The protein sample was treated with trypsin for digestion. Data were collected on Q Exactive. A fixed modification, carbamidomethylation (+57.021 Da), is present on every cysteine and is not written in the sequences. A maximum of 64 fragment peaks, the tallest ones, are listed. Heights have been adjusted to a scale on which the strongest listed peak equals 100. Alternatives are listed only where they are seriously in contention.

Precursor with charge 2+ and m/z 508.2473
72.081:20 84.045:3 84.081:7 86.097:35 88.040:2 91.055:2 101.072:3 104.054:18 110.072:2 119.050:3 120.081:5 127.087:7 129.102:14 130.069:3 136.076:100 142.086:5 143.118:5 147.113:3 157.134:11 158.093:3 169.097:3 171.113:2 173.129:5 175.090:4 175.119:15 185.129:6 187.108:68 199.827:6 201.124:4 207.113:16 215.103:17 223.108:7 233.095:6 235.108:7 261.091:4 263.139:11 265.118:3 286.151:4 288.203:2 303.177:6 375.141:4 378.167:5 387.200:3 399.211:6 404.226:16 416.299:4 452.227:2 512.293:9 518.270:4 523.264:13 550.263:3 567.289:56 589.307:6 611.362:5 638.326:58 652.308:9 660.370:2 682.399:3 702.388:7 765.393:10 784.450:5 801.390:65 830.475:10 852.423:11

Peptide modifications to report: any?
The answer is no.

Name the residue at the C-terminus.
R = arginine.

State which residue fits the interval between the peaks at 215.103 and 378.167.
Difference 163.064, in line with tyrosine (Y) (residue mass 163.063).

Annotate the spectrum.
y1 +R at 175.119 | y3 +GA at 303.177 | y4 +T at 404.226 | y5 +Y at 567.289 | y6 +A at 638.326 | y7 +Y at 801.390 | b2 +DV at 215.103 | b3 +Y at 378.167 | y1-NH3 at 158.093 | y3-NH3 at 286.151 | y4-NH3 at 387.200 | y5-NH3 at 550.263 | a1 at 88.040 | a2 at 187.108 | YA-CO internal at 207.113 | YA internal at 235.108 | VY internal at 263.139 | YT internal at 265.118 | imm V at 72.081 | imm Y at 136.076

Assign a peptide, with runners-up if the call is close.
  DVYAYTGAR	high

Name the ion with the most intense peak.
m/z 136.076 = imm Y; the immonium ion of tyrosine.

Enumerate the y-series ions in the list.
y1, y3, y4, y5, y6 and y7.